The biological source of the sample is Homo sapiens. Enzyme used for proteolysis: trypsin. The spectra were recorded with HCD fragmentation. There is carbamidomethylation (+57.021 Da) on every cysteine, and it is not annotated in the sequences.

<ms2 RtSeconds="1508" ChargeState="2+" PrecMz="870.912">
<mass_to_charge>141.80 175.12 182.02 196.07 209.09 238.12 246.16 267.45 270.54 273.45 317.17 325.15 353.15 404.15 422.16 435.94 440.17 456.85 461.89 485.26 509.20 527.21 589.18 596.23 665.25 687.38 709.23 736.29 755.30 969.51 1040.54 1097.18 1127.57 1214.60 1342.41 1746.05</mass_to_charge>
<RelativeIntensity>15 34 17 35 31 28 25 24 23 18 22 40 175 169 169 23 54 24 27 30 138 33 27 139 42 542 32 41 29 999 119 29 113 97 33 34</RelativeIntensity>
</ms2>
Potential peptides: {"(pyro)-QPGSSSSSAPGQPSTGVAR": 0.99}
Elemental formula: C70H113N23O29
Theoretical neutral mass: 1739.8075 Da
Matched intensity: 81%
Bonds covered: 10 of 18
From protein: Protein SPT2 homolog (SPTY2D1, Q68D10)
Protein positions: 370-388
Protein's organism: Homo sapiens
Neutral mass: 1739.809 Da
Stretches of unproven order: Q1-P2, G3-S4, P10-Q12, P13-V17
Peak identities: 175.12 (y(1)), 209.09 (b(2)), 238.12 (a(3)), 246.16 (y(2)), 325.15 (a(4)), 353.15 (b(4)), 422.16 (b(5)-H2O), 440.17 (b(5)), 485.26 (y(10)²⁺), 509.20 (b(6)-H2O), 527.21 (b(6)), 596.23 (b(7)-H2O), 687.38 (y(7)), 969.51 (y(10)), 1040.54 (y(11)), 1127.57 (y(12)), 1214.60 (y(13))